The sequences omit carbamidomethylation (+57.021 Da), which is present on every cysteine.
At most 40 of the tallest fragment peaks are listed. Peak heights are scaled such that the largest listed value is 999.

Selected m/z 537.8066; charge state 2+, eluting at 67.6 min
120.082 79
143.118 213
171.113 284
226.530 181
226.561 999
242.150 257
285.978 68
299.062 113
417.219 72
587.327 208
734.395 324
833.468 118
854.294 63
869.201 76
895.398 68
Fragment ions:
417.219	y4
587.327	y6
734.395	y7
833.468	y8
171.113	b2
242.150	b3
143.118	a2
120.082	immonium F
Best match: GLAVFGLGNAR (0.99)
Calculated mass: 1073.5982 Da
Precursor error: +0.4 ppm
Explained intensity: 50%
Organism: Fervidobacterium gondwanense
Precursor neutral mass: 1073.599 Da
Residues whose order the peaks leave open: G1-L2, G6-L7, G8-R11

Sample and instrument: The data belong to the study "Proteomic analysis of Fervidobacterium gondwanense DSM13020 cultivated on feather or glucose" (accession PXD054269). Organism of origin: Fervidobacterium gondwanense DSM 13020. Experimental condition: strain: DSM 13020; genome: CP126501. The proteins underwent trypsin digestion. Spectra from Orbitrap Exploris 480.